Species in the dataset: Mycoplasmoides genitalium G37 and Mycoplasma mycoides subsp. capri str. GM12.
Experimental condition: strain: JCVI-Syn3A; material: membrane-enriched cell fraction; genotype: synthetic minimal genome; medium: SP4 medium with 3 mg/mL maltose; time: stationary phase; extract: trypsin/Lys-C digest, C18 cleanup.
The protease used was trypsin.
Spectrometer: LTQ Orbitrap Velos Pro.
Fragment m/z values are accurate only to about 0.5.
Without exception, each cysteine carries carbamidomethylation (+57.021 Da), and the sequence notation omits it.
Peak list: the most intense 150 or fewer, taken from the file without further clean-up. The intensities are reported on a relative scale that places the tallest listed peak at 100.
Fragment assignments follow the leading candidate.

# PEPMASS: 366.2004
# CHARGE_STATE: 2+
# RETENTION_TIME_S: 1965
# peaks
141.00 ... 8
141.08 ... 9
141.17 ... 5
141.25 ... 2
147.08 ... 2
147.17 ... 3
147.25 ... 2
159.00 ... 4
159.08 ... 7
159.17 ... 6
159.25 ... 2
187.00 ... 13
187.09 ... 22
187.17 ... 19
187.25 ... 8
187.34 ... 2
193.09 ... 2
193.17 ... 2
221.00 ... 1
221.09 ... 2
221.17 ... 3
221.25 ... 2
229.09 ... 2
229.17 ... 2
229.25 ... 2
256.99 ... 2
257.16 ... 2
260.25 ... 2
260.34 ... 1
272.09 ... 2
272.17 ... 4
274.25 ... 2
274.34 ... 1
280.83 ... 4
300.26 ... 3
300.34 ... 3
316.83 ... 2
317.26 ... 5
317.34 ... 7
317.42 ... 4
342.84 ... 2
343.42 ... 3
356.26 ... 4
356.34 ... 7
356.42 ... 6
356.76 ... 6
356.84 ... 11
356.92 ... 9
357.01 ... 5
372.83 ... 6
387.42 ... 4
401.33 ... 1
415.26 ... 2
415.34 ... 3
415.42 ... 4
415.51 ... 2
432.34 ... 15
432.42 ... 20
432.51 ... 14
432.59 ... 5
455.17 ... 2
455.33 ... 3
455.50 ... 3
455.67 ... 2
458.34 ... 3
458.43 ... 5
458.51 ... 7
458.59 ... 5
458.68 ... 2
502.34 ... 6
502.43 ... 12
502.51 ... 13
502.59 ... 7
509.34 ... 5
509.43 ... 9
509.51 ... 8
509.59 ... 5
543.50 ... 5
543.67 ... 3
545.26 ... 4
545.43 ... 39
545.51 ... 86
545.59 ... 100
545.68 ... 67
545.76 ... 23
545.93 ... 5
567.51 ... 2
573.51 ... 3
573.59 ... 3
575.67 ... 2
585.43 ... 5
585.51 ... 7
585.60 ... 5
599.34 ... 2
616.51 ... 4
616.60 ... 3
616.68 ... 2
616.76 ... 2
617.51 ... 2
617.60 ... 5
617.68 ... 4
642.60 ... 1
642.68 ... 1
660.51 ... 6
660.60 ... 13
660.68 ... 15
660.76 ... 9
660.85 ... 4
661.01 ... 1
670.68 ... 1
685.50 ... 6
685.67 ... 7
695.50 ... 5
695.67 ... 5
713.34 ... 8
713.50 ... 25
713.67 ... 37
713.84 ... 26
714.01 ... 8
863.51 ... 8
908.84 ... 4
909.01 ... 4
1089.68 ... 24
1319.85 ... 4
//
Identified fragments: 545.59 -> y5 | 187.09 -> b2 | 432.42 -> y4 | 660.68 -> y6 | 585.51 -> b6 | 317.34 -> y3 | 147.17 -> y1 | 159.25 -> a2 | 567.51 -> b6-H2O
Assignment: ADIDGIK (0.90)
Modified residues: none | Molecular formula: C31H54N8O12 | Calculated monoisotopic mass: 730.3861 Da | Error: +0.2 ppm | Cleavages seen: 5 of 6 | Order taken from the database: G5-I6